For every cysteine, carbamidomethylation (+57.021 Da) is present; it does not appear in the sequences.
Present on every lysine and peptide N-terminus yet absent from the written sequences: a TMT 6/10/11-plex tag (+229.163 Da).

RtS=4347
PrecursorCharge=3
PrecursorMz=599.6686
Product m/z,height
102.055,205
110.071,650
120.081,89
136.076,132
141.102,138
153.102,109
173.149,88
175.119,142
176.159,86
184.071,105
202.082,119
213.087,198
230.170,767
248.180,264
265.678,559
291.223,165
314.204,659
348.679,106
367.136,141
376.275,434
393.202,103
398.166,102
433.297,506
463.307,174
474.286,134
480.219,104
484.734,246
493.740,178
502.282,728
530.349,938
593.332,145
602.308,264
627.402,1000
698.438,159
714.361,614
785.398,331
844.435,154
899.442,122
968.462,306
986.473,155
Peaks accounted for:
376.275 → y1+
433.297 → y2+
530.349 → y3+
265.678 → y3++
627.402 → y4+
314.204 → y4++
698.438 → y5+
502.282 → b4+
714.361 → b6+
785.398 → b7+
899.442 → b8+
986.473 → b9+
968.462 → b9-H2O+
474.286 → a4+
184.071 → internal-NS-H2O
202.082 → internal-NS
213.087 → internal-PD
398.166 → internal-PDAN
230.170 → whole tag
Candidate: GGGTPDANSLAPPGK
Reliability: near certain
Mods: only the fixed ones | Molecular formula: C72[13C]8H131N19[15N]2O25 | Monoisotopic mass: 1795.9834 Da | Error: +0.3 ppm | Intensity explained: 68% | Cleavages seen: 10 of 14 | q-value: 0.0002 | From protein: Pygopus 2 (Pygo2, Q80V76) | Location: 298-312 | Organism: Mus musculus | Measured neutral mass: 1795.984 Da | Residues the ladder does not order: G1-T4, P5-D6

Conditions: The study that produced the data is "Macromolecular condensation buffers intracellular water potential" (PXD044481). Organism(s): Mus musculus. Conditions of this sample: material: primary lung fibroblasts; tmt channels: control, hypoosmotic, hyperosmotic, low temperature, high temperature (duplicates) mixed in one run. Proteins were proteolysed with trypsin. Mass spectrometer: Q Exactive. Fragmentation method: HCD.